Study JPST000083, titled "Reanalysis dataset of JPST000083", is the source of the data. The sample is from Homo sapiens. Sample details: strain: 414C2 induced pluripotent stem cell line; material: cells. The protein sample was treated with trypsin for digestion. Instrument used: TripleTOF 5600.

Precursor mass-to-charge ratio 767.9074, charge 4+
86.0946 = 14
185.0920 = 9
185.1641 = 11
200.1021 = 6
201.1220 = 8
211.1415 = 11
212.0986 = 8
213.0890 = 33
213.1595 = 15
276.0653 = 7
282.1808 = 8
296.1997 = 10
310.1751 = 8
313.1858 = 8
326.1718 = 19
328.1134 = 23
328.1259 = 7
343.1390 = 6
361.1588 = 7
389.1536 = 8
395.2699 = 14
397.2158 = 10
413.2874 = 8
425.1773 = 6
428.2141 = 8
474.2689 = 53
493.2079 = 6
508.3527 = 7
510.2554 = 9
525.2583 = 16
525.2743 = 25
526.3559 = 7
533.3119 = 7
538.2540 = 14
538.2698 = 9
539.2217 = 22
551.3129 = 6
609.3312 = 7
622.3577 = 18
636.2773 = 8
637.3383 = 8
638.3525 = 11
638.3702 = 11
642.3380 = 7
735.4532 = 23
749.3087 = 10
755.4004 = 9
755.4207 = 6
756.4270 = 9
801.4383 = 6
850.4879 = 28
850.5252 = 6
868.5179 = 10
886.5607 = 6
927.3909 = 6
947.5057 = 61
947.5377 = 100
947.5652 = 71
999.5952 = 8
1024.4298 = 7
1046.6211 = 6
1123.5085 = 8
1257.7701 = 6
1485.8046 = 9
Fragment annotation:
- y(2), 310.18
- y(4), 551.31
- y(5), 622.36
- y(6), 735.45
- y(8), 947.51
- y(8)++, 474.27
- b(2), 213.16
- b(5), 526.36
- b(9), 999.60
- b(4)-H2O, 395.27
- b(5)-H2O, 508.35
- b(7)-H2O, 755.42
- a(2), 185.16
- int IAQ, 313.19
- int DPL, 326.17
- int PDD, 328.11
- int DIAQ, 428.21
- int PDDPL, 538.25
- int PDIAQI, 638.35
- immonium L/I, 86.09
Best match: VLLSIC(cam)SLLC(cam)DPNPDDPLVPDIAQIYK (confidence 0.90)
Chemical formula: C137H222N32O43S2
Monoisotopic mass: 3067.5610 Da
Error: +12.9 ppm
Explained intensity: 36%
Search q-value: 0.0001
Protein match: Ubiquitin-conjugating enzyme E2 D1 (UBE2D1, P51668)
Position in protein: 102-128
Precursor neutral mass: 3067.600 Da